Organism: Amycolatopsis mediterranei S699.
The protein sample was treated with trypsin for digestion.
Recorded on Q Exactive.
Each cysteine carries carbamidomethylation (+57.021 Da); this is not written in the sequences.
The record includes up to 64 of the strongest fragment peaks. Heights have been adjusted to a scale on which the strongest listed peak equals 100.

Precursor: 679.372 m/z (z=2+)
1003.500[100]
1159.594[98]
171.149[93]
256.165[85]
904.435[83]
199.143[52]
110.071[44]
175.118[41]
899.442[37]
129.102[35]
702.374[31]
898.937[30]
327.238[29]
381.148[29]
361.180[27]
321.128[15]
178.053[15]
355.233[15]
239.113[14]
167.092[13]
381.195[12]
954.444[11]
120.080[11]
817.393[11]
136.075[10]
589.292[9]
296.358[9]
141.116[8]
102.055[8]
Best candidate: VVGVVSDLLDADR
Assignment confidence: very strong
PTMs: none; Monoisotopic mass: 1356.7249 Da; Share of listed intensity explained: 69%; Source protein: Methionine synthase (metH, A0A9R0UAI1); Position in protein: 862-874; Organism: Amycolatopsis mediterranei; Neutral mass: 1356.729 Da; Residues the ladder does not order: L9-D10, A11-D12
Identified fragments: 1003.50 -> y9, 1159.59 -> y11, 171.15 -> a2, 256.17 -> b3, 904.44 -> y8, 199.14 -> b2, 175.12 -> y1, 702.37 -> y6, 327.24 -> a4, 361.18 -> y3, 355.23 -> b4, 817.39 -> y7, 589.29 -> y5